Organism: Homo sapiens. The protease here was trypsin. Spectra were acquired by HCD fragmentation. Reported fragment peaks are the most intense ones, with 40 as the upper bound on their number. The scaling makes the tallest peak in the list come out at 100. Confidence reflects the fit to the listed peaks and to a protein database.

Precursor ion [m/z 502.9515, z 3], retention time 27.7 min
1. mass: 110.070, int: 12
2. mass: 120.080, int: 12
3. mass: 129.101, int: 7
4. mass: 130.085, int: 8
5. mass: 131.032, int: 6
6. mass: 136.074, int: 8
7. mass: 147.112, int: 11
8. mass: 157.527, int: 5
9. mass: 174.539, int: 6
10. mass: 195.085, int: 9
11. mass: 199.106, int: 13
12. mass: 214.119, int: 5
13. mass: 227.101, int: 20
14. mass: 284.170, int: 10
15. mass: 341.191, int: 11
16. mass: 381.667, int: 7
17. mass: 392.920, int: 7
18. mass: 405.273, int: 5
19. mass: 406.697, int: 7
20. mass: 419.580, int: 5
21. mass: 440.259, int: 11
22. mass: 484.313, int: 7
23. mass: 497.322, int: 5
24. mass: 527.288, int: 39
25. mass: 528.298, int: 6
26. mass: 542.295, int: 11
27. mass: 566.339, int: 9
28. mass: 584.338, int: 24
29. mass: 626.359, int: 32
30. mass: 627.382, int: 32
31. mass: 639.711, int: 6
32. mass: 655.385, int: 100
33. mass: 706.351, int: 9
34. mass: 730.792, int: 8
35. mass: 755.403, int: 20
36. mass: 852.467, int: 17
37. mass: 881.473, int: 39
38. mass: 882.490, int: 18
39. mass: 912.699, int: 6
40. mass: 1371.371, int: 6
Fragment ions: y1+ +K (147.112), y2+ +H (284.170), y3+ +G (341.191), y4+ +V (440.259), y5+ +S (527.288), y6+ +V (626.359), y7+ +E (755.403), b5+ (497.322), b7+ +SA (655.385), b9+ +PE (881.473), y1-H2O+ (129.101), y1-NH3+ (130.085), b6-H2O+ (566.339), int(GH) (195.085), int(PE-CO) (199.106), int(PE) (227.101), immonium H (110.070)
Best candidate: AGLRVSAPEVSVGHK
Estimated probability: 99%
Alternatives: n/a
Mods: none | Molecular formula: C65H111N21O20 | Calculated monoisotopic mass: 1505.8314 Da | Mass error: +0.8 ppm | Backbone bonds with an ion: 9 of 14 | Species: Homo sapiens